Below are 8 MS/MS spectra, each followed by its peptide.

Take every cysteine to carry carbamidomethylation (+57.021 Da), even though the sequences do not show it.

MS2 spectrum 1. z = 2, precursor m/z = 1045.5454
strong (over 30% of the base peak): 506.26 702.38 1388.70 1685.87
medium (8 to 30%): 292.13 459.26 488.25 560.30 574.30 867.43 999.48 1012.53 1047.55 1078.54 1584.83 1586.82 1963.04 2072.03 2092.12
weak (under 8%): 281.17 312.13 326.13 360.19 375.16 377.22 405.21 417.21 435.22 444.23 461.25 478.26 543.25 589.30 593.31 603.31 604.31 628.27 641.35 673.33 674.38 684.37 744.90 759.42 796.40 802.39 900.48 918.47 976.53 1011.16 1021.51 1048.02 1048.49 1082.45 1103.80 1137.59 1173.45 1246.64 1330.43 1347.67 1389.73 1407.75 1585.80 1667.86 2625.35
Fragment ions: {"1388.70": "y14", "506.26": "b5", "702.38": "b7", "1685.87": "y17", "1584.83": "y16", "488.25": "b5-H2O", "1078.54": "y10", "292.13": "b3", "1012.53": "b11", "405.21": "b4", "478.26": "a5", "684.37": "b7-H2O", "674.38": "a7", "603.31": "b6", "435.22": "internal-GYIT", "593.31": "y5", "1021.51": "y9", "1667.86": "y17-H2O"}
Candidates:
* AGYITPVPGGVGPMTVAMLMK [90%]
Modifications: none; Molecular formula: C94H156N22O25S3; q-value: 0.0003; Neutral mass: 2089.076 Da; Order not fixed by the main ion series: A1-Y3, P8-V11, P13-V16, A17-K21

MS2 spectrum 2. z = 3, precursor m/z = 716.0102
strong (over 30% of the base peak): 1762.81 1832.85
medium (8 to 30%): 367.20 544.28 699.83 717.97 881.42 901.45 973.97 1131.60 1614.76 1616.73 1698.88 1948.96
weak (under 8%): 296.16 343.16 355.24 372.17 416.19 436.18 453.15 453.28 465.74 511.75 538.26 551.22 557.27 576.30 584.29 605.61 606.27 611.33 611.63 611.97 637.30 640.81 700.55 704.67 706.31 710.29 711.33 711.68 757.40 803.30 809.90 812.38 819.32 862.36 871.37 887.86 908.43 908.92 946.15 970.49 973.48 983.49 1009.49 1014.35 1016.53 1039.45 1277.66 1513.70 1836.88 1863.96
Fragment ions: {"1832.85": "y16", "1614.76": "y14", "901.45": "y8", "881.42": "y15++", "367.20": "b4-H2O", "699.83": "y12++", "576.30": "y5", "296.16": "b3-H2O", "1513.70": "y13", "908.43": "y16-NH3++", "973.48": "y17++", "343.16": "internal-DLN"}
Candidates:
* EAIAFTDCSHLPLDLNSDK [90%]
Modifications: only the fixed ones; Molecular formula: C92H144N24O33S; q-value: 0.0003; Neutral mass: 2145.009 Da; Order not fixed by the main ion series: E1-A2, C8-L11, P12-D14, L15-K19

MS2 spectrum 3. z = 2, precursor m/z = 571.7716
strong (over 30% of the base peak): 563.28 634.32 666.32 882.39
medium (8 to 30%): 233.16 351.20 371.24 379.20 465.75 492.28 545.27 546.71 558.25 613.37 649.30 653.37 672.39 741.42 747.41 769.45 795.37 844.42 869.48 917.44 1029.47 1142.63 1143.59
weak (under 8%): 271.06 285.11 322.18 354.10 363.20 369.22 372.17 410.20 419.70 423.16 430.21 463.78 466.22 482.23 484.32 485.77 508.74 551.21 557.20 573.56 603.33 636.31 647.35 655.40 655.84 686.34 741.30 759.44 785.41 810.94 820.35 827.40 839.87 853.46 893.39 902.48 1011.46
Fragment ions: {"882.39": "y7", "666.32": "y5", "1029.47": "y8", "795.37": "y6", "649.30": "y5-NH3", "322.18": "y2", "1011.46": "y8-H2O"}
Candidates:
* LFSENETFR [99%]
Modifications: none; Molecular formula: C51H75N13O17; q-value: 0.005; Neutral mass: 1141.529 Da; Order not fixed by the main ion series: N5-T7, F8-R9

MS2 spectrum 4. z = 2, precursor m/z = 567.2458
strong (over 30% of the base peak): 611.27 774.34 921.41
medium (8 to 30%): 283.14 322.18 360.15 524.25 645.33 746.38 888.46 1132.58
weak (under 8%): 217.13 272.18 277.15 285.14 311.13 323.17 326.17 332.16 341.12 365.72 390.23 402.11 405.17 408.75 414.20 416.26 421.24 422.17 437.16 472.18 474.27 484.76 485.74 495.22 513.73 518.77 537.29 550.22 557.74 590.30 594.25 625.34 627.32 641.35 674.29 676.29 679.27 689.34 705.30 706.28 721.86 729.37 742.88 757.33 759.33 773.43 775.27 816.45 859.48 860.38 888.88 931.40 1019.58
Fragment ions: {"774.34": "y6", "921.41": "y7", "611.27": "y5", "322.18": "y2", "524.25": "y4", "360.15": "b3", "437.16": "internal-SSDF", "679.27": "b6-H2O", "311.13": "internal-FY", "332.16": "a3", "495.22": "internal-PFYS", "594.25": "y5-NH3"}
Candidates:
* DPFYSSDFR [99%]
Modifications: none; Molecular formula: C52H68N12O17; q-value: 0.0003; Neutral mass: 1132.477 Da; Order not fixed by the main ion series: D1-P2, S6-D7, F8-R9

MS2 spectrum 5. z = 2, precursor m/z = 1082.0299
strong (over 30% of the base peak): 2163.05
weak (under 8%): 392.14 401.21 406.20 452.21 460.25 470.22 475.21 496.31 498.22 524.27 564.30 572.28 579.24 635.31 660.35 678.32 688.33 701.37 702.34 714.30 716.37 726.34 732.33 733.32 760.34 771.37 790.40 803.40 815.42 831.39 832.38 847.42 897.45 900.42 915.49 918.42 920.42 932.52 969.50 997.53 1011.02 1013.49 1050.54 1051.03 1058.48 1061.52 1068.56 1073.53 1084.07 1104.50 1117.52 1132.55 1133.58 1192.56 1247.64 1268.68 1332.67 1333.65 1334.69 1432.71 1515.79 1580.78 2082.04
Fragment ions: {"2163.05": "p", "1061.52": "y9", "831.39": "b8", "1068.56": "y10-CH4SO", "815.42": "y7", "1332.67": "y12", "997.53": "y9-CH4SO", "470.22": "b5", "1013.49": "b10-H2O", "1132.55": "y10", "847.42": "y15++", "900.42": "b9-H2O", "897.45": "y8-NH3", "1073.53": "p-NH3++", "716.37": "y13++", "701.37": "y5", "564.30": "y4", "452.21": "b5-H2O", "714.30": "b7-H2O", "1268.68": "y12-CH4SO", "918.42": "b9", "803.40": "a8", "732.33": "b7"}
Candidates:
* SGPVEDFVSLAM[+15.9949]VGGHLEFR [90%]
Modifications: oxidation on M12; Molecular formula: C96H147N25O30S; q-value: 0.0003; Neutral mass: 2162.045 Da; Order not fixed by the main ion series: S1-E5, D6-F7, M12-V13, L17-R20

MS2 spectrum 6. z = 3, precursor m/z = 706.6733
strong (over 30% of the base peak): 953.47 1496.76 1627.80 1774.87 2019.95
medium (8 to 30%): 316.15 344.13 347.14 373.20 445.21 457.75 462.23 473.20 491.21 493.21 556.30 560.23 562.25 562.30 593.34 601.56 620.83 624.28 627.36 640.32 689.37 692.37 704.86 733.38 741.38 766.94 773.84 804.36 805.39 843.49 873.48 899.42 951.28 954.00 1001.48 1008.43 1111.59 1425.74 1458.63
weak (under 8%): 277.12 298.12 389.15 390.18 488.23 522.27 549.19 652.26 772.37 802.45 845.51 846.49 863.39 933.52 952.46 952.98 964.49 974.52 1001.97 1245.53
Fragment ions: {"1774.87": "y15", "1627.80": "y14", "1496.76": "y13", "462.23": "y4", "1425.74": "y12", "556.30": "y10++", "873.48": "y8", "1111.59": "y10", "704.86": "y12-NH3++", "445.21": "y4-NH3", "491.21": "b4", "473.20": "b4-H2O", "316.15": "a3", "689.37": "y6", "805.39": "y14-H2O++", "1001.48": "y17-NH3++", "952.46": "y16++", "974.52": "y9", "277.12": "internal-EF", "802.45": "y7", "1245.53": "b10"}
Candidates:
* VDEFMAWQHTAIQVPMSK [99%]
Modifications: none; Molecular formula: C95H144N24O27S2; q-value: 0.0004; Neutral mass: 2116.998 Da; Order not fixed by the main ion series: V1-D2, W7-Q8, Q13-V14, P15-K18

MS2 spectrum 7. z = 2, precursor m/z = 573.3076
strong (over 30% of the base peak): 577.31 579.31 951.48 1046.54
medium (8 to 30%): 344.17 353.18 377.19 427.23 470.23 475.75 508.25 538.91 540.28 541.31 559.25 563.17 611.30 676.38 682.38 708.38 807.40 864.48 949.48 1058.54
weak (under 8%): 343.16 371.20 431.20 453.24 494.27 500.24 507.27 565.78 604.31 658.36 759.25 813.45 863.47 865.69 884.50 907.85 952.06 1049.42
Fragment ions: {"577.31": "y4", "1046.54": "y8", "949.48": "y7", "676.38": "y5", "470.23": "b4", "431.20": "internal-PFW", "813.45": "b7"}
Candidates:
* VPSWVPFWK [98%]
Modifications: none; Molecular formula: C60H80N12O11; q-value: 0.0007; Neutral mass: 1144.601 Da; Order not fixed by the main ion series: S3-W4, P6-F7, W8-K9

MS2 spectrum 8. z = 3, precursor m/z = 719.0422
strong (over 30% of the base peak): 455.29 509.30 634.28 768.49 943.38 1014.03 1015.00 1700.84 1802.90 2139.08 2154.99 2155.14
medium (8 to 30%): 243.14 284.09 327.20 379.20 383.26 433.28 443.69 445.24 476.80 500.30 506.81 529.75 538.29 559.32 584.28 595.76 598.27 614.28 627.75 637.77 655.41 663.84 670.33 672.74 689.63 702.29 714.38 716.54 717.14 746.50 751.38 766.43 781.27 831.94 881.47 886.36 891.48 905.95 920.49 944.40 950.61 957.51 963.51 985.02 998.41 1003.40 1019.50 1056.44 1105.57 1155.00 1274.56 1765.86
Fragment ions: {"768.49": "b7", "1700.84": "y15", "634.28": "y5", "943.38": "y8", "1014.03": "y18++", "455.29": "b4", "886.36": "y7", "443.69": "y7++", "327.20": "internal-NLV", "1274.56": "y11", "637.77": "y11++", "655.41": "b6", "950.61": "b9-H2O", "243.14": "b2"}
Candidates:
* KNLVSLLLSMLGHDEDNTR [99%]
Modifications: none; Molecular formula: C91H155N27O31S; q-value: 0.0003; Neutral mass: 2154.105 Da; Order not fixed by the main ion series: L3-V4, S5-L6, S9-L11, H13-D14, E15-R19

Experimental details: The analysed material came from Mus musculus. Sperm lysed in 8 M urea with protease inhibitors, sonicated, BCA-quantified, trypsin-digested, TMT-labelled; UPLC coupled to timsTOF Pro; MaxQuant search against UniProt mouse. The digesting enzyme was trypsin. Spectra were acquired on timsTOF Pro. Processing: isotope clusters collapsed and converted to charge 1; other peaks left as measured.